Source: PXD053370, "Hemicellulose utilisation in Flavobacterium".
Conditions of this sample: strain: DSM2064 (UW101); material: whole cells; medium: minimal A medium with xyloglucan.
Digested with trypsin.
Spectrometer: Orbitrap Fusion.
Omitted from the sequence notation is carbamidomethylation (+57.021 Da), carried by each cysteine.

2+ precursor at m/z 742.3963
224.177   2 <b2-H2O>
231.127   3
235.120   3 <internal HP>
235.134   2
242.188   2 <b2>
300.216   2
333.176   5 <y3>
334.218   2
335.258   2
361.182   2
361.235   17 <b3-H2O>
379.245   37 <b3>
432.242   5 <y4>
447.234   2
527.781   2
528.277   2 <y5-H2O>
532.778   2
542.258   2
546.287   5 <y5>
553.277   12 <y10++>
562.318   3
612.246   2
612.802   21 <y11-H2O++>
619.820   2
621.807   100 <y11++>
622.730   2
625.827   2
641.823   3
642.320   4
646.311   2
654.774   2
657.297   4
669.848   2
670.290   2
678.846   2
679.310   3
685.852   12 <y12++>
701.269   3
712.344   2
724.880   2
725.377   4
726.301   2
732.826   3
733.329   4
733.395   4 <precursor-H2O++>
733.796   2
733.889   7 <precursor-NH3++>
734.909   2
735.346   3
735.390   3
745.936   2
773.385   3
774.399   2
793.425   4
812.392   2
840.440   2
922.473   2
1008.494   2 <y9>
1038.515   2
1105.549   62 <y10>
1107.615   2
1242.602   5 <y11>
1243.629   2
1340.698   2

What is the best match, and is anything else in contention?
  IKHPSEFVNVGEK | 99%

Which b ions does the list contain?
b2 and b3.

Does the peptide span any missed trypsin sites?
1 missed, following K2.